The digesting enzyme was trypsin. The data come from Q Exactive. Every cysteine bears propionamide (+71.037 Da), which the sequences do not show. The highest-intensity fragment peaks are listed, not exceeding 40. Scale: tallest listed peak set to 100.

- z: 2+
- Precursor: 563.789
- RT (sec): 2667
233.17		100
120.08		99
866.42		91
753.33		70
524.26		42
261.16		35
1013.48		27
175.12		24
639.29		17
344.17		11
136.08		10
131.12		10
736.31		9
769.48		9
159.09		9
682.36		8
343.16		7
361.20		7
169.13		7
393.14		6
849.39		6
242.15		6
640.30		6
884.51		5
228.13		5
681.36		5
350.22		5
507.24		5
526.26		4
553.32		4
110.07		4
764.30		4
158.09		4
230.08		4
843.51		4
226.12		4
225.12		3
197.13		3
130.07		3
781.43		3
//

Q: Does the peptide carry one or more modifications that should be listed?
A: Negative.

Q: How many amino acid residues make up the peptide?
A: The peptide is 8 residues long.

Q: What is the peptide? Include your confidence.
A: LFINDYWR [0.99]

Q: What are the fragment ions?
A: {"175.12": "y_1+ +R", "361.20": "y_2+ +W", "524.26": "y_3+ +Y", "639.29": "y_4+ +D", "753.33": "y_5+ +N", "866.42": "y_6+ +I", "1013.48": "y_7+ +F", "261.16": "b_2+ +LF", "158.09": "y_1-NH3+", "344.17": "y_2-NH3+", "736.31": "y_5-NH3+", "849.39": "y_6-NH3+", "233.17": "a_2+", "228.13": "internal-IN", "230.08": "internal-ND", "343.16": "internal-IND", "393.14": "internal-NDY", "120.08": "F immonium", "136.08": "Y immonium", "159.09": "W immonium"}